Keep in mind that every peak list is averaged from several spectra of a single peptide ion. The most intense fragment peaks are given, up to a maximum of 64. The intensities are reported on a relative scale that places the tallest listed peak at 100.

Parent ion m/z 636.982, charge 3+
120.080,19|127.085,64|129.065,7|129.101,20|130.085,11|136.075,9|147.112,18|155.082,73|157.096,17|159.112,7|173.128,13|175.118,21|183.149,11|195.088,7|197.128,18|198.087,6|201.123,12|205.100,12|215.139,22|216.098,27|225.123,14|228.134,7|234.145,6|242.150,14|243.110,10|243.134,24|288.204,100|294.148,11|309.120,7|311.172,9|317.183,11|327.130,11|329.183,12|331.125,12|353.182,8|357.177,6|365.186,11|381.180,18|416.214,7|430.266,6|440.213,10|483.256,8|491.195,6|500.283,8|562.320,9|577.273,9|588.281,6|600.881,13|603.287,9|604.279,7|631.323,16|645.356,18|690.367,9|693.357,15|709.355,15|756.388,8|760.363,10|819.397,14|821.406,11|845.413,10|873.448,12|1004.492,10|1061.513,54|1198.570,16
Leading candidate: GPISGADLHGMLEMPDLR
Confidence in the match: confident, 99%
Mods: none | Formula: C81H133N23O26S2 | Theoretical neutral mass: 1907.9234 Da | Cleavages seen: 11 of 17 | Stretches of unproven order: G1-P2, I3-A6, D7-L8, P15-D16
Ions assigned: 127.085 = a2, 129.065 = int GA, 155.082 = b2, 173.128 = int IS-CO, 175.118 = y1, 195.088 = int HG, 198.087 = int SGA-H2O, 201.123 = int IS, 215.139 = int LE-CO, 216.098 = int SGA, 225.123 = int LE-H2O, 243.134 = int LE, 288.204 = y2, 329.183 = int ISGA, 331.125 = int SGAD, 357.177 = int GADL, 483.256 = b6, 500.283 = y4, 631.323 = y5, 693.357 = b8-H2O, 760.363 = y6, 873.448 = y7, 1004.492 = y8, 1061.513 = y9, 1198.570 = y10

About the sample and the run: Material from Homo sapiens was analysed. The peptide ions were fragmented by HCD.